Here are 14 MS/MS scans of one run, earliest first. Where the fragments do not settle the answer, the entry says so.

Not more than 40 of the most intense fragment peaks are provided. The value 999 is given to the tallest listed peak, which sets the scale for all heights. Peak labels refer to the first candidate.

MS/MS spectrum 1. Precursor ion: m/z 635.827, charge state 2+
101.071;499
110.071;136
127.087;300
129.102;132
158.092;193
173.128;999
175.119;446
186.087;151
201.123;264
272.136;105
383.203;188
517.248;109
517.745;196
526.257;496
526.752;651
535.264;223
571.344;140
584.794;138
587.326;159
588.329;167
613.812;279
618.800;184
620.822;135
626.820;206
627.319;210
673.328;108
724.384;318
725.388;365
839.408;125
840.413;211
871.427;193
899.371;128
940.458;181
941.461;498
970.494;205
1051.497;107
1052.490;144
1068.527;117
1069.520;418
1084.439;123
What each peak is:
175.119	y1 +R
970.494	y9
673.328	b6
871.427	b8 +PT
158.092	y1-NH3
383.203	y3-NH3
626.820	prec-H2O++
627.319	prec-NH3++
101.071	imm. Q
Proposed peptides: {"[+57.0215]-RSPTSSPTPQR": "30%"}

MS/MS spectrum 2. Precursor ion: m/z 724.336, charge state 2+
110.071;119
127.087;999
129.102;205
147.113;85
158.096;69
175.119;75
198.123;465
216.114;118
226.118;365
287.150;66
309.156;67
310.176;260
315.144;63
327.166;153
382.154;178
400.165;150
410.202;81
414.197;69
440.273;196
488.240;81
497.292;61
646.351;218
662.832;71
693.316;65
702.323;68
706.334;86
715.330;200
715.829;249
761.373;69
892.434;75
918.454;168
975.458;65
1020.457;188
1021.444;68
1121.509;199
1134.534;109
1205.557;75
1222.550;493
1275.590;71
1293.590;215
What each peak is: none
Proposed peptides: unknown

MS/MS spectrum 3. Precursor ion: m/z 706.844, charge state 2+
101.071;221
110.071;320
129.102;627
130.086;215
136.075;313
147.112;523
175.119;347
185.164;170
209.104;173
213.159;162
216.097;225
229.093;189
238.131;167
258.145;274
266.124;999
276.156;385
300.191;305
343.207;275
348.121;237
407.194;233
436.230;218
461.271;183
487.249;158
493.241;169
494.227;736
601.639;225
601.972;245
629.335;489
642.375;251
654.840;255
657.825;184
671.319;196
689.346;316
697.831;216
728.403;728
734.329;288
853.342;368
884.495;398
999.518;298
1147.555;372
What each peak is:
147.112	y1 +K
461.271	y4 +SQV
1147.555	y12
671.319	y13++ +H[+57.0215]
266.124	b2 +AH[+57.0215]
853.342	b9
129.102	y1-H2O
130.086	y1-NH3
642.375	y6-NH3
436.230	y9-NH3++
238.131	a2
697.831	prec-H2O++
101.071	imm. Q
110.071	imm. H
Proposed peptides: {"AH[+57.0215]SDGGDGVVSQVK": "35%"}

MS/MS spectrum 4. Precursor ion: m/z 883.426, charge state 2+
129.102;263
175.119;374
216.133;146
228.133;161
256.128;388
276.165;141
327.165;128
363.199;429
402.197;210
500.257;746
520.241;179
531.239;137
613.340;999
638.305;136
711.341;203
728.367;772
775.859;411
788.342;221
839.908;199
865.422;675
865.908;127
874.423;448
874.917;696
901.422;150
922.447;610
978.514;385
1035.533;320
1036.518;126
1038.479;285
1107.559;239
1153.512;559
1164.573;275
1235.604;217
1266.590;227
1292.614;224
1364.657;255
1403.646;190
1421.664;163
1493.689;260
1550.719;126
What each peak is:
175.119	y1 +R
276.165	y2 +T
363.199	y3 +S
500.257	y4 +H
613.340	y5 +I
728.367	y6 +D
865.422	y7 +H
978.514	y8 +L
1107.559	y9 +E
1235.604	y10 +Q
1421.664	y11 +E[+57.0215]
711.341	y11++
1550.719	y12 +E
775.859	y12++
839.908	y13++ +K
216.133	b2 +SK
531.239	b4 +EE[+57.0215]
788.342	b6 +QE
901.422	b7 +L
1038.479	b8 +H
1153.512	b9 +D
1266.590	b10 +I
1403.646	b11 +H
327.165	b3-H2O
874.423	prec-H2O++
874.917	prec-NH3++
Proposed peptides: {"SKEE[+57.0215]QELHDIHSTR": "60%", "SKE[+57.0215]EQELHDIHSTR": "5%"}

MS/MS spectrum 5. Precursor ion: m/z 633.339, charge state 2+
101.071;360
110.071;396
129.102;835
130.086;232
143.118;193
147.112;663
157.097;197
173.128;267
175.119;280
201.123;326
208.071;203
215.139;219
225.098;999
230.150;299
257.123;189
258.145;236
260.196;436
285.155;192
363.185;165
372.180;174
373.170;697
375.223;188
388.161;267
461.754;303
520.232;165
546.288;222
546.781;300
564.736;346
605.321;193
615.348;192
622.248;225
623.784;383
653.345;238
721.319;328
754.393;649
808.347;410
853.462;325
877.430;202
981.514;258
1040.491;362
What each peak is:
175.119	y1 +R
653.345	y6
754.393	y7 +T
853.462	y8 +V
981.514	y9 +Q
157.097	b2 +GV
285.155	b3 +Q
546.781	y10-NH3++
129.102	a2
258.145	int(VTG)
101.071	imm. Q
110.071	imm. H
Proposed peptides: {"GVQQVTGH[+57.0215]GGLR": "70%"}

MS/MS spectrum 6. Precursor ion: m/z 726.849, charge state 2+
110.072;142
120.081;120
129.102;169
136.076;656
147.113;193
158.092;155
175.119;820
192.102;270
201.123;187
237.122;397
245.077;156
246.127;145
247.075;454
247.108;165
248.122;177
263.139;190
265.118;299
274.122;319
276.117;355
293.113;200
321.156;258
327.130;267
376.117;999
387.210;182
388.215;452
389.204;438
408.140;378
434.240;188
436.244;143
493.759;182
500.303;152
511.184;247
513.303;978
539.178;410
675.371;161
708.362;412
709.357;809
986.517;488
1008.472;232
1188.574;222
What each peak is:
147.113	y1 +K
388.215	y4 +GPS
675.371	y7 +TSV
986.517	y10 +PN[+0.9840]V
493.759	y10++
1188.574	y12 +SD
265.118	b2 +YT
129.102	y1-H2O
247.108	b2-H2O
237.122	a2
136.076	imm. Y
Proposed peptides: {"YTSDPN[+0.9840]VTSVGPSK": "75%"}

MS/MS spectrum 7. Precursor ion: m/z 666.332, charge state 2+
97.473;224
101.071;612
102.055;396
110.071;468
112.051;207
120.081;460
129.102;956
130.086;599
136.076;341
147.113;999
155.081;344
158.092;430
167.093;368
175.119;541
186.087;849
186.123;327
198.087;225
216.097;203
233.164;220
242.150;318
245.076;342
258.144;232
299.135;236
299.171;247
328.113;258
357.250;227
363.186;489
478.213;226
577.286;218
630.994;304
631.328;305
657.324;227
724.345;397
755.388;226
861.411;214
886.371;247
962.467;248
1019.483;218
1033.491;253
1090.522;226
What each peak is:
147.113	y1 +K
363.186	y3 +SE
478.213	y4 +D
577.286	y5 +V
724.345	y6 +F
861.411	y7 +H
962.467	y8 +T
1033.491	y9 +A
186.087	b2 +[+57.0215]-AG
299.171	b3 +I
755.388	b7
129.102	y1-H2O
130.086	y1-NH3
258.144	y2-H2O
101.071	a1
158.092	a2
657.324	prec-H2O++
242.150	int(GIA)
102.055	imm. E
110.071	imm. H
120.081	imm. F
Proposed peptides: {"[+57.0215]-AGIATHFVDSEK": "60%"}

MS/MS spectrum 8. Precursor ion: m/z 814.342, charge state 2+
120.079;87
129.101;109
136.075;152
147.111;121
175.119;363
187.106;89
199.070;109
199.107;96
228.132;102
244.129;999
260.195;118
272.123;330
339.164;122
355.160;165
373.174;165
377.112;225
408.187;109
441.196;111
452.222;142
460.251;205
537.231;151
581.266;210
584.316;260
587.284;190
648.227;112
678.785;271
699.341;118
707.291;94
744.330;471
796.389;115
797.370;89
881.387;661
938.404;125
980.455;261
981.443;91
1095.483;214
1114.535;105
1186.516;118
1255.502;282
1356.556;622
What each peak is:
175.119	y1 +R
452.222	y3 +NY
581.266	y4 +E
744.330	y5 +Y
881.387	y6 +H
441.196	y6++
980.455	y7 +V
1095.483	y8 +D
1255.502	y9 +C[+57.0215]
1356.556	y10 +T
678.785	y10++
272.123	b2 +[+57.0215]-DV
373.174	b3 +T
648.227	b5 +C[+57.0215]D
355.160	b3-H2O
244.129	a2
377.112	int(TC[+57.0215]D)
136.075	imm. Y
Proposed peptides: {"[+57.0215]-DVTC[+57.0215]DVHYENYR": "70%"}

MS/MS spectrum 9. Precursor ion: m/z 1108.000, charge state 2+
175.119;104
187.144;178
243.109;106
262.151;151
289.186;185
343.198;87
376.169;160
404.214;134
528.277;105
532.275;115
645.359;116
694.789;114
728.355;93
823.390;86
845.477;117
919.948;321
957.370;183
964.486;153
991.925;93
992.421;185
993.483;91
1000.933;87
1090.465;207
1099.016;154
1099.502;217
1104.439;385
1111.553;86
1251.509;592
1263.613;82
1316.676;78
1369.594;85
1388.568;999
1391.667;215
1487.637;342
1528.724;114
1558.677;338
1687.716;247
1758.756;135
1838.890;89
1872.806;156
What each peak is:
175.119	y1 +R
262.151	y2 +S
957.370	y7
1104.439	y8 +F
1251.509	y9 +F
1388.568	y10 +H
694.789	y10++
1487.637	y11 +V
1558.677	y12 +A
1687.716	y13 +E
1758.756	y14 +A
1872.806	y15 +N
1000.933	y16++ +Q
343.198	b3 +TIQ
528.277	b5 +NA
728.355	b7 +EA
964.486	b9 +VH
1111.553	b10 +F
991.925	y16-H2O++
992.421	y16-NH3++
187.144	a2
243.109	int(QN)
Proposed peptides: {"TIQNAEAVHFFC[+57.0215]NYEESR": "99%"}
Modifications: carbamidomethylation on C12; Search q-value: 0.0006; From protein: 4-aminobutyrate aminotransferase, mitochondrial (Abat, P61922)

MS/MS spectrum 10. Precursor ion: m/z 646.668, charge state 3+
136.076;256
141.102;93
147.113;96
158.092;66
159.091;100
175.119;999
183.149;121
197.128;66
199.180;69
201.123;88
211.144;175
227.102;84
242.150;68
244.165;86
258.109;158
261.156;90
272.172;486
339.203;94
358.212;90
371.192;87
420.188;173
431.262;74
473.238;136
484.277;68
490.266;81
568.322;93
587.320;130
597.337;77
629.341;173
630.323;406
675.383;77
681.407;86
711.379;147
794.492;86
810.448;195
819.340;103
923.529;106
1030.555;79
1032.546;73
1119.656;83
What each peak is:
147.113	y1 +K
261.156	y3 +GG
431.262	y5 +AV
568.322	y6 +H
681.407	y7 +L
794.492	y8 +I
1119.656	y11 +PEV
819.340	b6
159.091	imm. W
Proposed peptides: {"K[+57.0215]WDTC[+57.0215]APEVILHAVGGK": "20%", "[+57.0215]-KWDTC[+57.0215]APEVILHAVGGK": "15%"}

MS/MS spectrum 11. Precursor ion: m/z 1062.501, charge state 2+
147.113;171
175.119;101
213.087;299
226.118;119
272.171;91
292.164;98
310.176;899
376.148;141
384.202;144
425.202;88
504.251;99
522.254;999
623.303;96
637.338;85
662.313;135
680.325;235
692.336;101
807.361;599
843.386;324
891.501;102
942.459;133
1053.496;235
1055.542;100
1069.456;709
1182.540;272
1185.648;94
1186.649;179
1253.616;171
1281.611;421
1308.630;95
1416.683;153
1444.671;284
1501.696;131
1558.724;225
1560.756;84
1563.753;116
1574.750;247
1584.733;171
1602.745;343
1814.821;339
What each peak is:
175.119	y1 +R
272.171	y2 +P
1602.745	b14
504.251	y4-H2O
1584.733	b14-H2O
1053.496	prec-H2O++
Proposed peptides: {"AISEGRDQTQMWAQYSPR": "25%", "QAPYEN[+0.9840]LNDQELGEYLAR": "10%"}

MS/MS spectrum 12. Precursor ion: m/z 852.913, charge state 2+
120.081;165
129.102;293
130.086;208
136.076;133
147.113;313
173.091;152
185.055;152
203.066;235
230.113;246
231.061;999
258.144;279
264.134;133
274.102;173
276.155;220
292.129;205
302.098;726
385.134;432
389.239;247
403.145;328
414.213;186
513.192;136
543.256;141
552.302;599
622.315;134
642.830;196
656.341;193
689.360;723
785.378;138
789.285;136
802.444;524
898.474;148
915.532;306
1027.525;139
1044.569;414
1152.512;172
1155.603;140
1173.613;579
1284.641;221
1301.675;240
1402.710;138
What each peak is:
147.113	y1 +K
276.155	y2 +E
389.239	y3 +L
552.302	y4 +Y
689.360	y5 +H
802.444	y6 +L
915.532	y7 +I
1044.569	y8 +E
1173.613	y9 +E
1301.675	y10 +Q
1402.710	y11 +T
231.061	b2 +DN[+0.9840]
302.098	b3 +A
403.145	b4 +T
789.285	b7 +QEE
1152.512	b10 +ILH
129.102	y1-H2O
130.086	y1-NH3
258.144	y2-H2O
1155.603	y9-H2O
1284.641	y10-NH3
642.830	y10-NH3++
385.134	b4-H2O
513.192	b5-H2O
203.066	a2
274.102	a3
173.091	int(AT)
230.113	int(TQ)
414.213	int(LHY)
543.256	int(HYLE)
136.076	imm. Y
Proposed peptides: {"DN[+0.9840]ATQEEILHYLEK picked at isotope +1": "90%"}
Modifications: deamidation on N2; From protein: Prosaposin (Psap, Q61207)

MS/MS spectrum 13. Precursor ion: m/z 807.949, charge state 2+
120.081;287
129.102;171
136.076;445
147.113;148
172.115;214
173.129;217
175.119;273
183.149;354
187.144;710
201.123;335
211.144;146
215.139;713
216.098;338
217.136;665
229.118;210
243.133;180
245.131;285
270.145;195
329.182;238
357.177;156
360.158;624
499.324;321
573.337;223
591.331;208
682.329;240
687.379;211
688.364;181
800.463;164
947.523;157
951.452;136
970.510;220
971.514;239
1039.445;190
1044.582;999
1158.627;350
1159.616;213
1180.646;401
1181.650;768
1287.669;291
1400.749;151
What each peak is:
175.119	y1 +R
573.337	y5
687.379	y6 +N
800.463	y7 +L
947.523	y8 +F
1044.582	y9 +P
1158.627	y10 +N
1287.669	y11 +E
1400.749	y12 +I
215.139	b2 +TI
187.144	a2
357.177	int(IEN)
120.081	imm. F
Proposed peptides: {"TIIENPFLNGEVIR": "99%"}
Modifications: none; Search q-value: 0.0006; From protein: 3-hydroxyacyl-CoA dehydrogenase type-2 (Hsd17b10, O08756)

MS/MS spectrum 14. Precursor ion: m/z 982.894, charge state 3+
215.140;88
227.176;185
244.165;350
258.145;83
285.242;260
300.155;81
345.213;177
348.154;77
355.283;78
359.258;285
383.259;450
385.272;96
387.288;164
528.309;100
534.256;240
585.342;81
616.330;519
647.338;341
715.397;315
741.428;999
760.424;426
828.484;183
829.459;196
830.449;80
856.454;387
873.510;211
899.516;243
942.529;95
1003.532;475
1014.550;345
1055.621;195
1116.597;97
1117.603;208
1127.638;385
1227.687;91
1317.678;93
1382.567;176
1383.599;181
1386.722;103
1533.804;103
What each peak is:
244.165	y2 +PK
345.213	y3 +T
616.330	y6 +GVD
715.397	y7 +V
828.484	y8 +L
899.516	y9 +A
1014.550	y10 +D
1127.638	y11 +I
1386.722	y13 +C[+57.0215]V
1533.804	y14 +F
227.176	b2 +LI
647.338	b6
760.424	b7 +I
873.510	b8 +I
300.155	y6-NH3++
1055.621	b10-H2O
Proposed peptides: {"LISDFAIILSILIFC[+57.0215]VIDALVGVDTPK picked at isotope +1": "99%"}
Modifications: carbamidomethylation on C15; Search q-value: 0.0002; From protein: Electrogenic sodium bicarbonate cotransporter 1 (Slc4a4, O88343)

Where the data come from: The material is from Mus musculus. Recorded for this sample: genotype: wild type. The digest was prepared with trypsin. These are HCD spectra acquired on Q Exactive Plus.